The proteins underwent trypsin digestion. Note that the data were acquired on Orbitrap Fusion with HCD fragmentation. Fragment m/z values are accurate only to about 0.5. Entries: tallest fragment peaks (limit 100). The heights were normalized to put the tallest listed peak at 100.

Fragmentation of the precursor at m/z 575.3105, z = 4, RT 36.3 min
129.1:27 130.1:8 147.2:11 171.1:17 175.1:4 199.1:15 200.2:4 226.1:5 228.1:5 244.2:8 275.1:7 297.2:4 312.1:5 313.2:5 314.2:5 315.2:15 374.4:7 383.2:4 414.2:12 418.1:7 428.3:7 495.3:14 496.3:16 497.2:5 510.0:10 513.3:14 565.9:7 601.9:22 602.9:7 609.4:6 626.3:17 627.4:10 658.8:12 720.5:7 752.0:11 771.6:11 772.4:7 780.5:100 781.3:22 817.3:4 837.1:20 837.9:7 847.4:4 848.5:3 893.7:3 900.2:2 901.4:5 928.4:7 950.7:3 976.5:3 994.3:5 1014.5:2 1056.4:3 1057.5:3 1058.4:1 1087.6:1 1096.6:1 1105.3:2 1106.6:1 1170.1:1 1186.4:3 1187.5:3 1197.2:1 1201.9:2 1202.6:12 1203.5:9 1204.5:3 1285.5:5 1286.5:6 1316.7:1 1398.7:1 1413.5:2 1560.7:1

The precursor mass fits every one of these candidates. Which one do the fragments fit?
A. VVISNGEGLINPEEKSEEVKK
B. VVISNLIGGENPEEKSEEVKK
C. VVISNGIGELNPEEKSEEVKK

B, that is, VVISNLIGGENPEEKSEEVKK. The number of matched b and y ions is 18 for A, 21 for B and 17 for C.

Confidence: confident
Fragment matches:
y1 147.2
y2 275.1
y3 374.4
y7 847.4
y8 976.5
y10 1202.6
y10(2+) 601.9
y11 1316.7
y11(2+) 658.8
y13(2+) 752.0
y14(2+) 780.5
y15(2+) 837.1
y16(2+) 893.7
y17(2+) 950.7
y18(2+) 994.3
b2 199.1
b3 312.1
b5 513.3
b6 626.3
b11 1096.6
y1-H2O 129.1
y14-H2O(2+) 771.6
b5-H2O 495.3
b5-NH3 496.3
b6-NH3 609.4
a2 171.1
b5-NH3+i 497.2
y7+i 848.5
y10+i 1203.5